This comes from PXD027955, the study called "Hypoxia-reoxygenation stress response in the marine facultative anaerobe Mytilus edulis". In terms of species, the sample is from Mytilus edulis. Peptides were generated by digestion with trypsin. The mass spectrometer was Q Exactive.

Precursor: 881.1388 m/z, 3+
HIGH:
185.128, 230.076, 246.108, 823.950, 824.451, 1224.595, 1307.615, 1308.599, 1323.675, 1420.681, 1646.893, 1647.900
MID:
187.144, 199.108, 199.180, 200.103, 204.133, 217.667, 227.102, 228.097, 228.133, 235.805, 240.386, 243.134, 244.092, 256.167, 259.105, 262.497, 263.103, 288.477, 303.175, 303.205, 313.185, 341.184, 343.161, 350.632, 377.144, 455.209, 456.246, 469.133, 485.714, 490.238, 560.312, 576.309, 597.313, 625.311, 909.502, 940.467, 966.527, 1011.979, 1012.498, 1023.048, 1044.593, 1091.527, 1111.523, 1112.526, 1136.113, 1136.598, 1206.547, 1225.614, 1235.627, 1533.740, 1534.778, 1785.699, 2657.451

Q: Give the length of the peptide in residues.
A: The peptide is 25 residues long.

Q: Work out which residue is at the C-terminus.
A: Arginine (R).

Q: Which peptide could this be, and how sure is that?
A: ALADPELDGLPLLVLGNHQDKEGAR
Conf.: 99%

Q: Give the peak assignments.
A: 303.175 y3 | 560.312 y5 | 940.467 y8 | 1111.523 y10 | 1224.595 y11 | 1323.675 y12 | 1646.893 y15 | 823.950 y15++ | 966.527 y18++ | 1023.048 y19++ | 1136.113 y21++ | 185.128 b2 | 256.167 b3 | 1225.614 b24-NH3++ | 824.451 y15++ M+1 | 1112.526 y10 M+1 | 1647.900 y15 M+1

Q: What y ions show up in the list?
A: y3, y5, y8, y10, y11, y12, y15, y18, y19 and y21.

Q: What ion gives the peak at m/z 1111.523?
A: What appears at m/z 1111.523 is y10, namely the last 10 residues (GNHQDKEGAR), charge 1+.